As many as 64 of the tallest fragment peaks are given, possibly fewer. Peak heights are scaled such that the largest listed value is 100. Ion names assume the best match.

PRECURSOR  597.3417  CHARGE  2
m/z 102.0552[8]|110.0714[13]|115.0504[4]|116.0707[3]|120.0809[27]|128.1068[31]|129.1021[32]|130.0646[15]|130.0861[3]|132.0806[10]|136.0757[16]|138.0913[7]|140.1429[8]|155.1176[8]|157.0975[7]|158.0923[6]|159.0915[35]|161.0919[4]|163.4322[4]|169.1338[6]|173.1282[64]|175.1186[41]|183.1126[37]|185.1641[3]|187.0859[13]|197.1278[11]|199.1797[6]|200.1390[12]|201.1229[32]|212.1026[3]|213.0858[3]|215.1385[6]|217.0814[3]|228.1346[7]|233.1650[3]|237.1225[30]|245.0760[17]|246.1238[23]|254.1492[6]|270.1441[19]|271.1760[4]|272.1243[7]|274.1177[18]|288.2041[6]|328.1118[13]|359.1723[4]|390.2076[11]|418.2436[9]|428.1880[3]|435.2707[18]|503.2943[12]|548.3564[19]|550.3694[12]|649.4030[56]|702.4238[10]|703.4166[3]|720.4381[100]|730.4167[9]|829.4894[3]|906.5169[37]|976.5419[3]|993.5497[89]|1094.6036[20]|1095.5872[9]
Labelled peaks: y1 +R = 175.1186; y2 +L = 288.2041; y3 +F = 435.2707; y4 +L = 548.3564; y5 +T = 649.4030; y6 +A = 720.4381; y7 +W = 906.5169; y8 +S = 993.5497; y9 +T = 1094.6036; b2 +VT = 201.1229; y1-NH3 = 158.0923; y2-NH3 = 271.1760; y3-NH3 = 418.2436; y6-H2O = 702.4238; y6-NH3 = 703.4166; b2-H2O = 183.1126; b3-H2O = 270.1441; a2 = 173.1282; int TL-H2O = 197.1278; int TL = 215.1385; int SW-CO = 246.1238; int SW = 274.1177; int WAT = 359.1723; immonium F = 120.0809; immonium W = 159.0915
Likeliest peptide: VTSWATLFLR (90%)
Modifications: none
Backbone bonds with an ion: 9 of 9
Residues the ladder does not order: none

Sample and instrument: Organism of origin: Sus scrofa domesticus. Experimental condition: strain: primary endometrial cells; material: extracellular vesicles from cell culture medium; medium: DMEM without fetal bovine serum. The digestion used trypsin. Source instrument: Q Exactive.